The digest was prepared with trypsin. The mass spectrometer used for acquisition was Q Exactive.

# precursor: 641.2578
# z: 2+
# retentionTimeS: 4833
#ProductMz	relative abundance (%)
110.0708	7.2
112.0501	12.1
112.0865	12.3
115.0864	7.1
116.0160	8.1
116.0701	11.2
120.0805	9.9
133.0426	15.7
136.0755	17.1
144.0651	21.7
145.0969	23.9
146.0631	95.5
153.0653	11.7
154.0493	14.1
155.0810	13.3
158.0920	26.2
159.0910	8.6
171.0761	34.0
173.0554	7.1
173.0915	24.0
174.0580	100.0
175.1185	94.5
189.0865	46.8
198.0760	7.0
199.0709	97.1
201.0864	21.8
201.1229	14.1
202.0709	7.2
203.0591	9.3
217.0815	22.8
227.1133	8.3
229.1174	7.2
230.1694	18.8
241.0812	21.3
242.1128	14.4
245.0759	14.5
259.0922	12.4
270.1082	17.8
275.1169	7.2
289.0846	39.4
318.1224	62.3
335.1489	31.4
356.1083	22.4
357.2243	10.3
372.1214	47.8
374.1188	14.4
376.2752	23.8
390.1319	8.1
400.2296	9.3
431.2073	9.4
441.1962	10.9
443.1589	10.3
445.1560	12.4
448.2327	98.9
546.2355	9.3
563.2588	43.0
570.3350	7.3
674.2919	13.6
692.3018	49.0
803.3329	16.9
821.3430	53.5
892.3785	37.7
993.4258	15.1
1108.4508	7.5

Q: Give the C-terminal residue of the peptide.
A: Arginine [R].

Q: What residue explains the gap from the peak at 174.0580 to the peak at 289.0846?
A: The distance between the peaks is 115.0266, which fits the residue mass of aspartate (D), 115.0269.

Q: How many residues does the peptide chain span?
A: Number of residues: 10.

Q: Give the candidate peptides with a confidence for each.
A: (ac)-MDTAEEDIC(cam)R - very strong

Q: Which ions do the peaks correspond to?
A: y1 = 175.1185, y2 = 335.1489, y3 = 448.2327, y4 = 563.2588, y5 = 692.3018, y6 = 821.3430, y7 = 892.3785, y8 = 993.4258, y9 = 1108.4508, b1 = 174.0580, b2 = 289.0846, b3 = 390.1319, y1-NH3 = 158.0920, y2-NH3 = 318.1224, y3-NH3 = 431.2073, y4-NH3 = 546.2355, y5-H2O = 674.2919, y6-H2O = 803.3329, b3-H2O = 372.1214, b4-H2O = 443.1589, a1 = 146.0631, int TA-CO = 145.0969, int TA-H2O = 155.0810, int TA = 173.0915, int DT-CO = 189.0865, int DT-H2O = 199.0709, int AE = 201.0864, int DI-CO = 201.1229, int DT = 217.0815, int DI = 229.1174, int EE-H2O = 241.0812, int ED = 245.0759, int EE = 259.0922, int EED-H2O = 356.1083, int EED = 374.1188, int AEED = 445.1560, imm R-NH3 = 112.0865, imm C(cam) = 133.0426

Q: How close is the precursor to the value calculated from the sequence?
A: A theoretical m/z of 641.2579 puts the error at -0.2 ppm.